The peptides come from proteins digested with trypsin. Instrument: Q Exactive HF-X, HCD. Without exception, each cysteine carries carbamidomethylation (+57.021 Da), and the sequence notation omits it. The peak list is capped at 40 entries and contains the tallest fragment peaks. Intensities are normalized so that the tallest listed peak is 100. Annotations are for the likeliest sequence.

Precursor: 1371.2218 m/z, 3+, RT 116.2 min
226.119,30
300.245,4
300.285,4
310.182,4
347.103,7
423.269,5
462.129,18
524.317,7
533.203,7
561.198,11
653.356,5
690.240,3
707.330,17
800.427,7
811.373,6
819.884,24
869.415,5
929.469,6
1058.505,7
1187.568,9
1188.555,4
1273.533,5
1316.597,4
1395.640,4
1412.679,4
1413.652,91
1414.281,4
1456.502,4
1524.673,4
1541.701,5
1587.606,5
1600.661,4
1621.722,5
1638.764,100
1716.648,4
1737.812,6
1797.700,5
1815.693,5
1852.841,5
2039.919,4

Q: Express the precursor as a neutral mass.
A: Multiplying (m/z − 1.00728) by 3 gives a neutral mass of 4110.644 Da.

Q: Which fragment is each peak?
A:
226.119 → internal PQ
310.182 → y2
347.103 → internal CGE
423.269 → y3
462.129 → internal CGED
524.317 → y4
653.356 → y5
707.330 → y11^2
800.427 → y6
811.373 → y13-17^2
819.884 → y13^2
869.415 → y14^2
929.469 → y7
1058.505 → y8
1187.568 → y9
1316.597 → y10
1395.640 → y11-18
1413.652 → y11
1524.673 → y12-17
1541.701 → y12
1587.606 → b13-98
1621.722 → y13-17
1638.764 → y13
1716.648 → b14-98
1737.812 → y14
1852.841 → y15

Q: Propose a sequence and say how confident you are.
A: EDEEMK(+4.03)T(+79.97)DS(+79.97)DDLLEVCGEDVPQPEEEEFETIER(+6.02), 0.99

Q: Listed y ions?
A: y2, y3, y4, y5, y6, y7, y8, y9, y10, y11, y12, y13, y14 and y15.

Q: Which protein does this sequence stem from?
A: Chromodomain-helicase-DNA-binding protein 1 (CHD1, O14646), residues 244 to 276.

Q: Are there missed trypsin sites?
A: Zero missed sites.

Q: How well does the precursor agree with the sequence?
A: +3.5 ppm, based on a calculated m/z of 1371.2170.